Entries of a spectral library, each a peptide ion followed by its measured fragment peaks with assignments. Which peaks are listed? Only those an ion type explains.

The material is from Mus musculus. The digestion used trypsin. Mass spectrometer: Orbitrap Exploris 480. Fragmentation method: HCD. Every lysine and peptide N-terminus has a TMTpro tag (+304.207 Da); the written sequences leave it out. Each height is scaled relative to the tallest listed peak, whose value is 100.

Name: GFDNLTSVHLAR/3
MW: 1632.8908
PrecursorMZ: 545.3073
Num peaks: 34
110.072 67 imm H
112.088 6 imm R-NH3
120.082 53 imm F
157.134 5 internal-LA-CO
158.093 12 y1-NH3
175.120 52 y1
185.129 6 internal-LA
223.156 12 internal-HL-CO
229.130 5 y2-NH3
237.136 7 internal-VH
246.157 15 y2
248.654 19 y4++
251.151 18 internal-HL
305.215 13 intact tag
306.157 7 internal-SVH-H2O
324.168 18 internal-SVH
342.215 7 y3-NH3
359.241 39 y3
362.237 25 b1
425.216 10 internal-TSVH
437.253 8 internal-SVHL
479.274 16 y4-NH3
481.312 9 a2
496.301 47 y4
509.307 29 b2
595.370 19 y5
624.335 83 b3
682.403 60 y6
710.383 9 a4
738.378 100 b4
783.451 58 y7
823.469 6 a5
851.465 7 b5
896.535 5 y8
Probability: 0.99